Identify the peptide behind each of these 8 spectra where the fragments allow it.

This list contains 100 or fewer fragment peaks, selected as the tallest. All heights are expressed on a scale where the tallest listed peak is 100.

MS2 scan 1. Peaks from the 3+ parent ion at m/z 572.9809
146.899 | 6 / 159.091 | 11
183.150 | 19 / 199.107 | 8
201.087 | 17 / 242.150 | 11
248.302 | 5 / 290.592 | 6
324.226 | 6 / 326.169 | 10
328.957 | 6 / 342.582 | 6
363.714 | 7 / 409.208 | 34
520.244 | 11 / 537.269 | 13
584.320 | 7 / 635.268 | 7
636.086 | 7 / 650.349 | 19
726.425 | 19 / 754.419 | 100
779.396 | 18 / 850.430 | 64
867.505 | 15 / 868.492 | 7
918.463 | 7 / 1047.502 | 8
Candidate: AQ(deam)LRNGLIAELQFDK (moderate, 65%); else AQLRN(deam)GLIAELQFDK (very weak, 30%)
Identified fragments (first sequence):
b2	201.087
internal LQ	242.150
y3	409.208
y4-NH3	520.244
y4	537.269
b5	584.320
y5	650.349
a7	726.425
b7	754.419
y6	779.396
y7	850.430
b8	867.505

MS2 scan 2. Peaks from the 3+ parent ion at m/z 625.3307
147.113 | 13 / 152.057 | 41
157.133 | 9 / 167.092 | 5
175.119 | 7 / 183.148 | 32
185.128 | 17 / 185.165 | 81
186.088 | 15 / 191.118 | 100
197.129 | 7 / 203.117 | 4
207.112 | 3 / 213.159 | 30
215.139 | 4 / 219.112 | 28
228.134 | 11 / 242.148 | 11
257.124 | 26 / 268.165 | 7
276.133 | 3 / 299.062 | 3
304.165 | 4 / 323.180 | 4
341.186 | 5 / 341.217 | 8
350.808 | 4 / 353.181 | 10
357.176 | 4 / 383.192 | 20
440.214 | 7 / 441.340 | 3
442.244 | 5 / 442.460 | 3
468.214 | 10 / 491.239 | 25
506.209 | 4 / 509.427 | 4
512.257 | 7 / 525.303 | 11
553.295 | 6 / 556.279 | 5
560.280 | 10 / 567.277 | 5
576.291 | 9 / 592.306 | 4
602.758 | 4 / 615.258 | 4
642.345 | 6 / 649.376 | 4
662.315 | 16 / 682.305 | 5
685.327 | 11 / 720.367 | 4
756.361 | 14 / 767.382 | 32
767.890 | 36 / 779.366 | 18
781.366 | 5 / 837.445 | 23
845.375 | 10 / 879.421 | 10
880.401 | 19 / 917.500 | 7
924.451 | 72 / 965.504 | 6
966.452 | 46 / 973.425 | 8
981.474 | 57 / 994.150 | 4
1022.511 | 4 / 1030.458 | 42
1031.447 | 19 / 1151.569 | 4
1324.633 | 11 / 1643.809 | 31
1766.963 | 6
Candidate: VIQPLGDGLGPAAENTH(cam)K (moderate, 75%)
Identified fragments:
y1	147.113
a2	185.165
b2	213.159
internal GLG	228.134
internal PLG	268.165
y2-H2O	323.180
b3	341.217
internal PLGD	383.192
internal PLGDG	440.214
y3	442.244
y9++	491.239
internal PLGDGL	553.295
y4	556.279
y11++	576.291
y17+++	592.306
y13++	662.315
y5	685.327
y6	756.361
y15++	767.382
y15++ M+1	767.890
y8	924.451
y9	981.474
y11	1151.569
y16-H2O	1643.809

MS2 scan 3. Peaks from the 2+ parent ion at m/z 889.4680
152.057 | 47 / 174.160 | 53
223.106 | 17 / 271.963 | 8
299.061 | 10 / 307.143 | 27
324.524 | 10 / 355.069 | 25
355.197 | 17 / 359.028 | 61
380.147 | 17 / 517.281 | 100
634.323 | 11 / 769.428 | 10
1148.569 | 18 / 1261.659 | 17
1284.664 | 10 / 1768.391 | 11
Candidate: (fo)-AIAAVGHGDTIGGIPIC(cam)K (very weak, 30%)
Identified fragments:
y2	307.143
b4	355.197
y4	517.281
y12++	634.323
b13	1148.569
b14	1261.659

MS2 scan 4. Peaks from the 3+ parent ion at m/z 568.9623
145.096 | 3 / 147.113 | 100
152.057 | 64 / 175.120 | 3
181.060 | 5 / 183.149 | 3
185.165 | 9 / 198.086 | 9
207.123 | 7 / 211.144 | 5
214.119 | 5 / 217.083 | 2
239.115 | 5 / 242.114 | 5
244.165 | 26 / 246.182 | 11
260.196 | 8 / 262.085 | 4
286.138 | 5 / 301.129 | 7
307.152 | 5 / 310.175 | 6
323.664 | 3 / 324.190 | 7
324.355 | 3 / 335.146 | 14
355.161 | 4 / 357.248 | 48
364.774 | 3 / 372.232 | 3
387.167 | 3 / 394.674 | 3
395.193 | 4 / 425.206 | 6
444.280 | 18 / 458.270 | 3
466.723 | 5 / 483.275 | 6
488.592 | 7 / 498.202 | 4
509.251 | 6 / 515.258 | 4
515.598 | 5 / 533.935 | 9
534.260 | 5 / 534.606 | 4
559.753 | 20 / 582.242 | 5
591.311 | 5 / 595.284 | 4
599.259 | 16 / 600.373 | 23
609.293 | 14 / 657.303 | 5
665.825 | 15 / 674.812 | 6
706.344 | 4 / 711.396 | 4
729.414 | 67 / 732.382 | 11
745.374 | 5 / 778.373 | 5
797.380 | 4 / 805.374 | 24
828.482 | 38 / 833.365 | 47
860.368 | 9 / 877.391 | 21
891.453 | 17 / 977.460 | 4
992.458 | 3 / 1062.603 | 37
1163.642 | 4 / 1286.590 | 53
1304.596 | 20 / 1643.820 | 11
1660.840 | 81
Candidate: (+26)-TNHYTPHVEGVSPLK (strong, 85%)
PTMs: an acetaldehyde adduct on the N-terminus
Calculated monoisotopic mass: 1703.8631 Da
Precursor error: +1.1 ppm
Explained intensity: 41%
Identified fragments:
y1	147.113
internal PL-CO	183.149
internal PL	211.144
a2	214.119
b2	242.114
y2	260.196
internal VEG	286.138
internal HY	301.129
y3	357.248
y4	444.280
y9++	483.275
y13+++	488.592
y6	600.373
b12++	674.812
y7-H2O	711.396
y7	729.414
y13++	732.382
y8	828.482
b7-NH3	860.368
b7	877.391
y10	1062.603
y11	1163.642

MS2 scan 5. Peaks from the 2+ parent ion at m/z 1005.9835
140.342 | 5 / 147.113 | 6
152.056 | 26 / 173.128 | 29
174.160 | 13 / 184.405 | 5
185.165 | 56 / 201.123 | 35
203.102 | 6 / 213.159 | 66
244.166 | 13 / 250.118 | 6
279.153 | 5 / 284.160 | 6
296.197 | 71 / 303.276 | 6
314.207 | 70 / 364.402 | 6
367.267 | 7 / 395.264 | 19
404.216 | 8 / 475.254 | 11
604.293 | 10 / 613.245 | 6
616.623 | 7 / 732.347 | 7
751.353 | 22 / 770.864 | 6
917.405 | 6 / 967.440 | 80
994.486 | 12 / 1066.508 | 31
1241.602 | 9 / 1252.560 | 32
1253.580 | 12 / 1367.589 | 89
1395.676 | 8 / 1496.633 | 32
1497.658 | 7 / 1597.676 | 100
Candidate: LVTVTEN(deam)GEVSEFEAQEK isolated at M+1 (strong, 90%)
PTMs: deamidation on N7
Calculated monoisotopic mass: 2008.9477 Da
Explained intensity: 82%
Identified fragments:
y1	147.113
internal VT-CO	173.128
a2	185.165
internal VT	201.123
b2	213.159
b3-H2O	296.197
b3	314.207
b4-H2O	395.264
y3	404.216
y4	475.254
y5	604.293
y6	751.353
y8	967.440
y9	1066.508
b12-H2O	1241.602
y11	1252.560
y12	1367.589
y13	1496.633
y14	1597.676

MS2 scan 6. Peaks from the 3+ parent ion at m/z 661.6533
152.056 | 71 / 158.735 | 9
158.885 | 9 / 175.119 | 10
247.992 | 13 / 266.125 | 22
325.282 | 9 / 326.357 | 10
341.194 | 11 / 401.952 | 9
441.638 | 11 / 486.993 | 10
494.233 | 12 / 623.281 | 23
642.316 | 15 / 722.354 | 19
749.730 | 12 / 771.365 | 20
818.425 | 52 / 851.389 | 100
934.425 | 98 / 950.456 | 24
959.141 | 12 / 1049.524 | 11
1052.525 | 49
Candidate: HQIN(deam)EVEVVYESVDGHK (strong, 95%)
PTMs: deamidation on N4
Calculated monoisotopic mass: 1981.9381 Da
Precursor error: -0.0 ppm
Explained intensity: 55%
Identified fragments:
b2	266.125
y3	341.194
b4	494.233
b5	623.281
y6	642.316
b6	722.354
y7	771.365
b7	851.389
y8	934.425
b8	950.456
b9	1049.524

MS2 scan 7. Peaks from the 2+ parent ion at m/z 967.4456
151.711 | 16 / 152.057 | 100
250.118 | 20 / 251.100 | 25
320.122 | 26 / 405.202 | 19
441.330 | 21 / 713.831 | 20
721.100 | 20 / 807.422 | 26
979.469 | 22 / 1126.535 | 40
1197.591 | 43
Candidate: SYSEAQAAFGDGS(fo)LFVEK (very weak, 35%)
Identified fragments:
b2	251.100
b3-H2O	320.122
y7	807.422
y9	979.469
y10	1126.535

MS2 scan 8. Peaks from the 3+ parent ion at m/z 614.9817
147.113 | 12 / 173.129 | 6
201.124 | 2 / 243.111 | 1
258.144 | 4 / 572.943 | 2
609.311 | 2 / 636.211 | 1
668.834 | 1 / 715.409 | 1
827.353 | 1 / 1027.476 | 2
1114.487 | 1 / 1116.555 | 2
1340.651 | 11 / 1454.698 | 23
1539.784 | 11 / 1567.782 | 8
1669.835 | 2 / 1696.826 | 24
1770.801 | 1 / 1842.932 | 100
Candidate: REQAEINDRLN(deam)NLEK (very weak, 30%); else REQAEINDRLNN(deam)LEK (very weak, 15%); else REQAEIN(deam)DRLNNLEK (very weak, 15%)
Identified fragments (first sequence):
y1	147.113
y2-H2O	258.144
precursor-NH3+++	609.311
y9	1116.555
b11	1340.651
b12	1454.698
y13-H2O	1539.784
b13	1567.782
b14	1696.826
precursor	1842.932

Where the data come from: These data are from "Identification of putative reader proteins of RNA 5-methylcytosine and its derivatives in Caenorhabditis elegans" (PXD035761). The sample was prepared from Caenorhabditis elegans. The proteins had been digested by trypsin. Source instrument: Q Exactive. These are deconvoluted peaks, so an ion of higher charge, the precursor included, can appear at its 1+ m/z.